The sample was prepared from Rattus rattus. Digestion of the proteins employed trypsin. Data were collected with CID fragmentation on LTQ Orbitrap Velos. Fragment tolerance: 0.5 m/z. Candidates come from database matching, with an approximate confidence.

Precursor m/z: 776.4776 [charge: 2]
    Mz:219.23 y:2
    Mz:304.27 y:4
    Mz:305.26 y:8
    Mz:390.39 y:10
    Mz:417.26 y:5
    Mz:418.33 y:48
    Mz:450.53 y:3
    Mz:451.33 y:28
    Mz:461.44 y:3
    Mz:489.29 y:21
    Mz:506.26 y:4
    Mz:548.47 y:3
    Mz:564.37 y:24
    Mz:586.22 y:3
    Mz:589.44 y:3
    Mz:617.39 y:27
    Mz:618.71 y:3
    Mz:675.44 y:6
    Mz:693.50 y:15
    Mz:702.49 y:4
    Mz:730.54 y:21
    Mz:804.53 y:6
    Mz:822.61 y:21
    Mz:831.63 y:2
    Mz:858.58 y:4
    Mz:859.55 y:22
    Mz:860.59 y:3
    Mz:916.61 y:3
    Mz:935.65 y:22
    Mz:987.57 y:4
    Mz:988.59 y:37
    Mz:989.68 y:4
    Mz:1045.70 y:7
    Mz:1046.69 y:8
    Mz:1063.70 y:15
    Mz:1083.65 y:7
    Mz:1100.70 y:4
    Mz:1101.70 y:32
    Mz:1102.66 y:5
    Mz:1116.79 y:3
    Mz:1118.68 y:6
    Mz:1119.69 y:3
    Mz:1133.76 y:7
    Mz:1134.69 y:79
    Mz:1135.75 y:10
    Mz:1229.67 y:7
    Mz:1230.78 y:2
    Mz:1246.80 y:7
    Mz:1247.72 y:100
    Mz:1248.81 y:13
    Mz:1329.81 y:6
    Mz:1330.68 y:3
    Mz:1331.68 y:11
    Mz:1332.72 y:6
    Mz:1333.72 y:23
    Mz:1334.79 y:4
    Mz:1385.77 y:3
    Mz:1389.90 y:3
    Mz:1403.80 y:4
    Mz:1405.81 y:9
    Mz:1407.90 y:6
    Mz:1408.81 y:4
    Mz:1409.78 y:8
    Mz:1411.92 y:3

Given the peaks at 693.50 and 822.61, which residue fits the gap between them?
Delta = 129.11; match: glutamate (E) (residue mass 129.04).

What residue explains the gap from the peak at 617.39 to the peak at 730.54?
The distance between the peaks is 113.15, which fits the residue mass of leucine or isoleucine (L/I), 113.08.

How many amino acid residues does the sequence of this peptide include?
8 residues.

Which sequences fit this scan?
(+304.21)-IAQLEEIK(+304.21)
P(correct): 99%
Alternative assignments: n/a

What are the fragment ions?
451.33 = y1 | 564.37 = y2 | 693.50 = y3 | 822.61 = y4 | 935.65 = y5 | 1063.70 = y6 | 1134.69 = y7 | 418.33 = b1 | 489.29 = b2 | 617.39 = b3 | 730.54 = b4 | 859.55 = b5 | 988.59 = b6 | 1101.70 = b7 | 675.44 = y3-18 | 804.53 = y4-18 | 1045.70 = y6-18 | 1046.69 = y6-17 | 1116.79 = y7-18 | 1083.65 = b7-18 | 390.39 = a1 | 461.44 = a2 | 589.44 = a3 | 702.49 = a4 | 831.63 = a5 | 860.59 = b5 iso1 | 989.68 = b6 iso1 | 1102.66 = b7 iso1 | 1135.75 = y7 iso1